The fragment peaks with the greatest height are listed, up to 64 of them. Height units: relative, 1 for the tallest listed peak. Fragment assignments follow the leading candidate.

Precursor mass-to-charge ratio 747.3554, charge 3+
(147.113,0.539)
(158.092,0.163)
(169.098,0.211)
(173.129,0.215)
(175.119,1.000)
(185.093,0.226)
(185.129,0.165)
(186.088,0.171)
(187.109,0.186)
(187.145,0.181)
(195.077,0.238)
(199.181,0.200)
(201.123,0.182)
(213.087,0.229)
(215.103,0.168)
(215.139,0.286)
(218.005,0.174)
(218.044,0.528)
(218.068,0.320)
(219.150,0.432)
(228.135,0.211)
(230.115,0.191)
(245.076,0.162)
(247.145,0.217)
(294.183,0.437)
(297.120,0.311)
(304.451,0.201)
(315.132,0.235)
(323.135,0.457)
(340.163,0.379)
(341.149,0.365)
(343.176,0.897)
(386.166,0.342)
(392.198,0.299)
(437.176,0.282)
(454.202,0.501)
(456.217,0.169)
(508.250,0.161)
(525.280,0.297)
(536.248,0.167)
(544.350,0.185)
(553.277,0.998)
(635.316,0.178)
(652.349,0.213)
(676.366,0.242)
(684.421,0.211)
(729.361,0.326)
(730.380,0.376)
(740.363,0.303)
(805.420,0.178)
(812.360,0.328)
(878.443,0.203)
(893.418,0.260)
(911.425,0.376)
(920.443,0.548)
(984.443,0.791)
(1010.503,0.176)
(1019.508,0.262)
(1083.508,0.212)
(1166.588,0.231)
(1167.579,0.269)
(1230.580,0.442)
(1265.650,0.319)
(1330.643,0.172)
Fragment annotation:
147.113,y1
213.087,b2-H2O
294.183,y2
340.163,internal QPGG
341.149,b3-H2O
456.217,b4
553.277,internal PGGQNV
740.363,y6
805.420,y7-CH4SO
812.360,b8
893.418,b9-H2O
911.425,b9
920.443,y8-CH4SO
984.443,y8
1010.503,b10
1019.508,y9-CH4SO
1083.508,y9
1166.588,y10-CH4SO
1230.580,y10
1265.650,y11-CH4SO
Top candidate: ETQPGGQNVVFVDEGEM(ox)IFK (prob. 0.90)
Modifications: oxidation on M17
Formula: C98H150N24O34S
Calculated mass: 2239.0467 Da
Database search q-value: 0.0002
Organism: Homo sapiens

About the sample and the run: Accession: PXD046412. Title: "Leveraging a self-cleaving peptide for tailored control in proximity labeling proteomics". The biological source of the sample is Homo sapiens. Recorded for this sample: material: cells; extract: streptavidin pull-down of biotinylated proteins. Enzymatic digestion was performed using trypsin. Data were collected on Q Exactive HF. Where isotope peaks gave a fragment's charge, it was converted to its singly charged m/z.